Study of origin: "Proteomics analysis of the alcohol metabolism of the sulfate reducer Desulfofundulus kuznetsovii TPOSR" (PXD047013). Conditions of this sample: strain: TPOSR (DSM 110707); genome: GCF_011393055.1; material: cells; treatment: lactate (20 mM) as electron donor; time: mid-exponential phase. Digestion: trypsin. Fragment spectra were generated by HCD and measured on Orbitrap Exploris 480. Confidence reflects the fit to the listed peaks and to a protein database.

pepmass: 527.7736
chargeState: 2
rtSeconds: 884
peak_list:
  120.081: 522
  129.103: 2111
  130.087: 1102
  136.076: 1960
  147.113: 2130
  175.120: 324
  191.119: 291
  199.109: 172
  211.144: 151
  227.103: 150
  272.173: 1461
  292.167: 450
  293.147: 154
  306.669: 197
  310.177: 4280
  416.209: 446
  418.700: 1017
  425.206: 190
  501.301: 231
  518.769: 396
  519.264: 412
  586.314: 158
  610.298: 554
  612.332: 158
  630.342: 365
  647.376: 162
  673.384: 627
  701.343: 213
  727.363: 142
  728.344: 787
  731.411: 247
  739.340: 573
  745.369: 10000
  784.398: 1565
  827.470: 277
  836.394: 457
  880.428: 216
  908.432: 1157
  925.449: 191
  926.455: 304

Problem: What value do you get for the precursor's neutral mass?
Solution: Taking the proton mass 1.00728 off the m/z and then multiplying by 2 gives 1053.533 Da.

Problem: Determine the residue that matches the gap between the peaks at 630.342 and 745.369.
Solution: The residue mass of aspartate (D) is 115.027, which matches the gap of 115.027.

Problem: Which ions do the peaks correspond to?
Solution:
  147.113 y1
  310.177 y2
  425.206 y3
  416.209 b3
  630.342 b5
  745.369 b6
  908.432 b7
  129.103 y1-H2O
  130.087 y1-NH3
  292.167 y2-H2O
  293.147 y2-NH3
  880.428 y7-H2O
  612.332 b5-H2O
  306.669 b5-H2O 2+
  727.363 b6-H2O
  728.344 b6-NH3
  518.769 precursor-H2O 2+
  519.264 precursor-NH3 2+
  136.076 immonium Y

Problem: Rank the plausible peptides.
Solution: RMQLTDYK (near certain, 99%)

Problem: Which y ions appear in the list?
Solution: y1, y2 and y3.

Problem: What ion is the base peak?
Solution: The peak at m/z 745.369 comes from b6, that is, the first 6 residues (RMQLTD), charge 1+.

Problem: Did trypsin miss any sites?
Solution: After R1; 1 in total.

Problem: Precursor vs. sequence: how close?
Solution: Calculated m/z 527.7711 implies an error of +4.7 ppm.